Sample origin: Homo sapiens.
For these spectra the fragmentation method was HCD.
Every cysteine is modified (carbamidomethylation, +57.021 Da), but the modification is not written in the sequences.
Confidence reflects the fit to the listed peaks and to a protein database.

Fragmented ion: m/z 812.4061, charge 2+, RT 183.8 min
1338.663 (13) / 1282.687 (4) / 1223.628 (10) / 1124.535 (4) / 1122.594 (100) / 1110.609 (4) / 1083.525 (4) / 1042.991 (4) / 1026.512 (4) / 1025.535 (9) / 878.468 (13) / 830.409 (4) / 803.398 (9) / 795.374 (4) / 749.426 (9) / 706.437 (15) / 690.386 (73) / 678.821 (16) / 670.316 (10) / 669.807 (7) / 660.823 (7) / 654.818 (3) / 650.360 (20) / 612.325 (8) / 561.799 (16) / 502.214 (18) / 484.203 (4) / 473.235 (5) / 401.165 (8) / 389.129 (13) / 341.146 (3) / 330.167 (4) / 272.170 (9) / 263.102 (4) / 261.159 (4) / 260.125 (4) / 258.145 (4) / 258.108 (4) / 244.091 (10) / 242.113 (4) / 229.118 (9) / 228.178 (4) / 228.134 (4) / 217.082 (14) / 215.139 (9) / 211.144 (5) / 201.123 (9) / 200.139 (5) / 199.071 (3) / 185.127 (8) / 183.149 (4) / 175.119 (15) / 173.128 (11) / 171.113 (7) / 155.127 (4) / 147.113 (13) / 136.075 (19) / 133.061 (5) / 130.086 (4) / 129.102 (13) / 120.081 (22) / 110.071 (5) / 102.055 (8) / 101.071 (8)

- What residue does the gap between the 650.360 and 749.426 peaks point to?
  The observed gap, 99.066, agrees with the residue mass of valine (V), 99.068.

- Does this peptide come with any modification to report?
  No.

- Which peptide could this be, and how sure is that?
  GDIDTPFEVSQFLR (99%)

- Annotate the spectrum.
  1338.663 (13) [y_11+] / 1282.687 (4) [n/a] / 1223.628 (10) [y_10+] / 1124.535 (4) [n/a] / 1122.594 (100) [y_9+] / 1110.609 (4) [n/a] / 1083.525 (4) [n/a] / 1042.991 (4) [n/a] / 1026.512 (4) [n/a] / 1025.535 (9) [y_8+] / 878.468 (13) [y_7+] / 830.409 (4) [n/a] / 803.398 (9) [precursor-H2O++] / 795.374 (4) [n/a] / 749.426 (9) [y_6+] / 706.437 (15) [n/a] / 690.386 (73) [n/a] / 678.821 (16) [n/a] / 670.316 (10) [n/a] / 669.807 (7) [n/a] / 660.823 (7) [y_11-H2O++] / 654.818 (3) [n/a] / 650.360 (20) [y_5+] / 612.325 (8) [y_10++] / 561.799 (16) [y_9++] / 502.214 (18) [b_5+] / 484.203 (4) [b_5-H2O+] / 473.235 (5) [int(PFEV)] / 401.165 (8) [b_4+] / 389.129 (13) [n/a] / 341.146 (3) [n/a] / 330.167 (4) [int(IDT)] / 272.170 (9) [n/a] / 263.102 (4) [n/a] / 261.159 (4) [int(FL)] / 260.125 (4) [n/a] / 258.145 (4) [a_3+] / 258.108 (4) [n/a] / 244.091 (10) [n/a] / 242.113 (4) [n/a] / 229.118 (9) [int(DI)] / 228.178 (4) [n/a] / 228.134 (4) [n/a] / 217.082 (14) [int(DT)] / 215.139 (9) [n/a] / 211.144 (5) [n/a] / 201.123 (9) [int(DI-CO)] / 200.139 (5) [n/a] / 199.071 (3) [int(DT-H2O)] / 185.127 (8) [n/a] / 183.149 (4) [n/a] / 175.119 (15) [y_1+] / 173.128 (11) [n/a] / 171.113 (7) [n/a] / 155.127 (4) [n/a] / 147.113 (13) [n/a] / 136.075 (19) [n/a] / 133.061 (5) [n/a] / 130.086 (4) [n/a] / 129.102 (13) [n/a] / 120.081 (22) [immonium F] / 110.071 (5) [n/a] / 102.055 (8) [immonium E] / 101.071 (8) [immonium Q]

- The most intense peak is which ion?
  m/z 1122.594 corresponds to y_9+, i.e. the last 9 residues (PFEVSQFLR), charge 1+.

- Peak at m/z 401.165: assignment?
  m/z 401.165 represents b_4+, namely the first 4 residues (GDID), charge 1+.

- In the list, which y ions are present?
  y1, y5, y6, y7, y8, y9, y10 and y11.

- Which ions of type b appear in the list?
  b4 and b5.